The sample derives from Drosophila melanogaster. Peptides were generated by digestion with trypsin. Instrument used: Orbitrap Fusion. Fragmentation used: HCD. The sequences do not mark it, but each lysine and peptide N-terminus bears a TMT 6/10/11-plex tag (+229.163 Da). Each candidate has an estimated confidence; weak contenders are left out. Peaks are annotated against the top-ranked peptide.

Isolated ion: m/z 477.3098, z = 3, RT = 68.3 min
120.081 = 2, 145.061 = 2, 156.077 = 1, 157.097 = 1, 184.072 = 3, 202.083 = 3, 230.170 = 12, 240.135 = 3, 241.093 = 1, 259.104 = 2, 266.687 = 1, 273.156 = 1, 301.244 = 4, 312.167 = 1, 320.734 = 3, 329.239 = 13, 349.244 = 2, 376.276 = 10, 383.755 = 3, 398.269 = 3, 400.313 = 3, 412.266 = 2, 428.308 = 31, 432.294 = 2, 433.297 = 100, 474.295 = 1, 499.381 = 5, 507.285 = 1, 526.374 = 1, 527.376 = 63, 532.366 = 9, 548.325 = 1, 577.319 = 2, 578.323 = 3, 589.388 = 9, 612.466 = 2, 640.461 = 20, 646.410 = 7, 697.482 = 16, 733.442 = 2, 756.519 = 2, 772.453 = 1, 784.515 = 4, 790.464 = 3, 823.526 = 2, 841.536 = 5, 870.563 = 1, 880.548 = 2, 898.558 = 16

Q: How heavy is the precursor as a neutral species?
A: 1428.908 Da; that is (m/z − 1.00728) times 3.

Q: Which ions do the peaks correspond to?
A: {"145.06": "int(GS)", "157.10": "int(GV)", "184.07": "int(GSG-H2O)", "202.08": "int(GSG)", "230.17": "cleaved tag", "259.10": "int(GSGG)", "266.69": "y3++", "301.24": "a1+", "329.24": "b1+", "376.28": "y1+", "400.31": "a2+", "428.31": "b2+", "433.30": "y2+", "499.38": "a3+", "527.38": "b3+", "532.37": "y3+", "589.39": "y4+", "612.47": "a4+", "640.46": "b4+", "646.41": "y5+", "697.48": "b5+", "733.44": "y6+", "756.52": "a6+", "772.45": "y7-H2O+", "784.52": "b6+", "790.46": "y7+", "823.53": "b7-H2O+", "841.54": "b7+", "870.56": "a8+", "880.55": "b8-H2O+", "898.56": "b8+"}

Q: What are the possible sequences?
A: VVVLGSGGVGK
Match confidence: confident

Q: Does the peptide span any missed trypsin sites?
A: Count: 0.

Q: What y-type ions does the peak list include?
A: y1, y2, y3, y4, y5, y6 and y7.

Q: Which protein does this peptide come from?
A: small monomeric GTPase (Rap2l, O96692), residues 6 to 16.

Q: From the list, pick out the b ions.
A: b1, b2, b3, b4, b5, b6, b7 and b8.